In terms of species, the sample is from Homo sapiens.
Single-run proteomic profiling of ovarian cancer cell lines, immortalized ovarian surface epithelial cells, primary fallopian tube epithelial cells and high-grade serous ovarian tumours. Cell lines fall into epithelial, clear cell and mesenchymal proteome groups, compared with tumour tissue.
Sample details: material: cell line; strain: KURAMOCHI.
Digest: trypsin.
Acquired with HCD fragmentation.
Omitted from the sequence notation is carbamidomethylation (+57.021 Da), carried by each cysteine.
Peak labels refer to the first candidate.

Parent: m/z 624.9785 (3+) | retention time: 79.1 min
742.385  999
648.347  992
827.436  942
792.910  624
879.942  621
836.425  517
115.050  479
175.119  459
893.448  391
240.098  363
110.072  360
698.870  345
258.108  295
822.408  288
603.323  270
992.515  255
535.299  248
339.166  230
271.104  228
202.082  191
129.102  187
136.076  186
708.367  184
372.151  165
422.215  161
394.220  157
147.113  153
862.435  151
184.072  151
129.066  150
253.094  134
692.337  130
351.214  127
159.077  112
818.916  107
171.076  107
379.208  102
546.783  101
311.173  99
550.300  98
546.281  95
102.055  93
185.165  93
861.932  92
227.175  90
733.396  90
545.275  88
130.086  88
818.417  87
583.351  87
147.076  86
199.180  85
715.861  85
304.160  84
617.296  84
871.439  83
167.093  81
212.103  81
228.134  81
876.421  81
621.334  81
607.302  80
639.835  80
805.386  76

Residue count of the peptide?
It has 16 residues.

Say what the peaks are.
{"y1": 175.119, "y2": 304.160, "y8^2+": 535.299, "y10^2+": 648.347, "y11^2+": 698.870, "y12^2+": 742.385, "y13^2+": 792.910, "y14^2+": 836.425, "y15^2+": 879.942, "b1": 115.050, "b2": 202.082, "y10-17^2+": 639.835, "b2-18": 184.072, "b3-18": 271.104, "b4-18": 372.151, "imm(E)": 102.055}

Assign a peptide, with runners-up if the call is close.
(carb)-ASSTSTPEPTRKPWER
Estimated confidence: 0.99

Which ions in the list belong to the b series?
b1 and b2.

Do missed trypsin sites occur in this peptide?
After R11; 1 in total.

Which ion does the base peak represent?
The ion at m/z 742.385 is y12^2+, corresponding to the last 12 residues (STPEPTRKPWER), charge 2+.

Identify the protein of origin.
Protein enabled homolog (ENAH, Q8N8S7), residues 484 to 499.